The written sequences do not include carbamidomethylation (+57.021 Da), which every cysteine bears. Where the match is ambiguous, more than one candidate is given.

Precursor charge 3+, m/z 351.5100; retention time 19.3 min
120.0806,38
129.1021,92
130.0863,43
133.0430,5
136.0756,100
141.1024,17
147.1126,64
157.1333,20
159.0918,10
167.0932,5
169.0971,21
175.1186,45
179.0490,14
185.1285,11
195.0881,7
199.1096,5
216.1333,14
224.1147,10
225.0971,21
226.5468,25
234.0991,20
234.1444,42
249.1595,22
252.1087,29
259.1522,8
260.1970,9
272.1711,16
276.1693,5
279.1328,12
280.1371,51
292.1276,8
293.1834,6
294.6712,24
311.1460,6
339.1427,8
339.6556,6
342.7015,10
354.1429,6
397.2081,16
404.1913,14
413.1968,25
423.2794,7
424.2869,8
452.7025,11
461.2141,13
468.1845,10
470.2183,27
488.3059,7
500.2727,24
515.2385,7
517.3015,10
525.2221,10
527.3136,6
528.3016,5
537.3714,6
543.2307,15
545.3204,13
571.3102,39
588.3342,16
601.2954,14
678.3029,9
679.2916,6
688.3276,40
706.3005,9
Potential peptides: {"IGGHSGFYSK": "99%"}
Modifications: none; Molecular formula: C48H69N13O14; Matched intensity: 48%; Protein match: CRISPR system Cms protein Csm5 (Ferpe_1550, H9UDM4); Organism: Fervidobacterium pennivorans
Peaks accounted for: 120.0806 (imm(F)), 129.1021 (y1-H2O), 130.0863 (y1-NH3), 136.0756 (imm(Y)), 147.1126 (y1), 199.1096 (y3++), 216.1333 (y2-H2O), 234.1444 (y2), 252.1087 (internal-GGH), 292.1276 (internal-SGF), 339.1427 (internal-GGHS), 397.2081 (y3), 404.1913 (y7-H2O++), 413.1968 (y7++), 461.2141 (y9-H2O++), 470.2183 (y9++), 601.2954 (y5), 688.3276 (y6)

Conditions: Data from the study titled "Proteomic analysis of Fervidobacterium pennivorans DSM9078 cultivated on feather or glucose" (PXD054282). Species sampled: Fervidobacterium pennivorans DSM 9078. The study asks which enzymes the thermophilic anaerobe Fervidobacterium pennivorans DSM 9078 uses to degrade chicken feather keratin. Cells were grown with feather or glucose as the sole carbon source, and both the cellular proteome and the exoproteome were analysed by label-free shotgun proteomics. Sample conditions: strain: DSM 9078; genome: CP003260. Digestion enzyme: trypsin. Instrument of acquisition: Orbitrap Exploris 480.